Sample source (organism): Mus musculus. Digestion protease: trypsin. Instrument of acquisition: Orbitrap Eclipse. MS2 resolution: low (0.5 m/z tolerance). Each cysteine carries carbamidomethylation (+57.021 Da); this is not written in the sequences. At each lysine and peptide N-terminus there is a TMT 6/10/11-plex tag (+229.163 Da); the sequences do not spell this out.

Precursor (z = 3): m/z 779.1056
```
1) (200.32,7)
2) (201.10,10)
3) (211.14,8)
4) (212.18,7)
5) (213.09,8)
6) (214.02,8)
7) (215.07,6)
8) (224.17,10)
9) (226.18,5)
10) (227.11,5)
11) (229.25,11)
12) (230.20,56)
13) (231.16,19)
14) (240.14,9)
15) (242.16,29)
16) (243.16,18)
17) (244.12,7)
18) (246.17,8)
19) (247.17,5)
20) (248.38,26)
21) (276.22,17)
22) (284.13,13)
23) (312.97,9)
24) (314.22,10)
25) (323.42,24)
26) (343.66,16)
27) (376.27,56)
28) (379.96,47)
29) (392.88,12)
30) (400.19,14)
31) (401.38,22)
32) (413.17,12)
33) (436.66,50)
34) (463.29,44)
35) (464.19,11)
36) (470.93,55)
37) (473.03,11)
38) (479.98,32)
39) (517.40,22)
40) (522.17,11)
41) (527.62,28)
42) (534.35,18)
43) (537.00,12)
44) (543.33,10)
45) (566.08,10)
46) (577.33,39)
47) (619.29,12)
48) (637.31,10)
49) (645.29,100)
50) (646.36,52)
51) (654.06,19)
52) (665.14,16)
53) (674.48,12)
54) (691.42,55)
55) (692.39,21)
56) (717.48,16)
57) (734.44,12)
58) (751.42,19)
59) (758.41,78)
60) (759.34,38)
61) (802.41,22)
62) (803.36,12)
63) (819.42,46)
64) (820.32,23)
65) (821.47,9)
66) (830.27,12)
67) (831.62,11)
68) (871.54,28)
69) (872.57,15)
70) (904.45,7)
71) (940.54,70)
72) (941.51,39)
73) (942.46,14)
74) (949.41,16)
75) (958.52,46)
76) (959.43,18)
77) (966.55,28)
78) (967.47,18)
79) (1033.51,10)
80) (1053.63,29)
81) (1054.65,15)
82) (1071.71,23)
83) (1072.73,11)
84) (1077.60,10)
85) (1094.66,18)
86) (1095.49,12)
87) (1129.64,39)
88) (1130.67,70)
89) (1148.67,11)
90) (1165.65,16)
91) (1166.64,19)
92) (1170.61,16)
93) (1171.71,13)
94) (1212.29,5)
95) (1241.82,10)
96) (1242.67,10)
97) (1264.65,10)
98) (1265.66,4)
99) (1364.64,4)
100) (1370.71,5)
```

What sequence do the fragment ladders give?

The neutral mass of the precursor (m/z 779.1056, 3+) is 2334.295 Da.

y ladder as read from the C-terminus, with water plus a proton (19.018) as the base:
y1 376.27: +357.25 = K(+229.16)
y2 463.29: +87.02 = S
y3 577.33: +114.04 = N
y4 691.42: +114.09 = N
y5 819.42: +128.00 = Q
y6 966.55: +147.13 = F
y7 1094.66: +128.11 = Q
y8 1165.65: +70.99 = A
y9 1264.65: +99.00 = V
Last y ion to whole peptide (MH+): 1070.65 = a gap (residues unknown)

Starting from a proton (1.007), the b series reads from the N-terminus:
b? 517.40: +516.39 = perhaps M + R, or T + W, after taking off the terminal +229.16 (order unknown)
b? 645.29: +127.89 = Q
b? 758.41: +113.12 = L/I
b? 871.54: +113.13 = L/I
b? 958.52: +86.98 = S
b? 1071.71: +113.19 = L/I
b? 1170.61: +98.90 = V
b? 1241.82: +71.21 = A

What the steps support is <516.39>QLLSLVAQFQNNSK; they leave the rest open. L = Leu or Ile.

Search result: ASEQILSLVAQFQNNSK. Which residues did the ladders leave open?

516.39: [TMT6plex]-ASE, 516.275 by calculation
Peptide mass: 2334.295 Da (calculated).

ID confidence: 0.99
Fragment assignments: {"y_1": 376.27, "y_2": 463.29, "y_3": 577.33, "y_4": 691.42, "y_5": 819.42, "y_6": 966.55, "y_7": 1094.66, "y_8": 1165.65, "y_9": 1264.65, "b_3": 517.40, "b_4": 645.29, "b_5": 758.41, "b_6": 871.54, "b_7": 958.52, "b_8": 1071.71, "b_9": 1170.61, "b_10": 1241.82, "y_5-NH3": 802.41, "b_7-H2O": 940.54, "b_8-H2O": 1053.63, "y_2+i": 464.19, "b_4+i": 646.36, "y_4+i": 692.39, "b_5+i": 759.34, "y_5-NH3+i": 803.36, "y_5+i": 820.32, "b_6+i": 872.57, "b_7-H2O+i": 941.51, "b_7+i": 959.43, "y_6+i": 967.47, "b_8-H2O+i": 1054.65, "b_8+i": 1072.73, "y_7+i": 1095.49, "b_9+i": 1171.71, "y_9+i": 1265.66}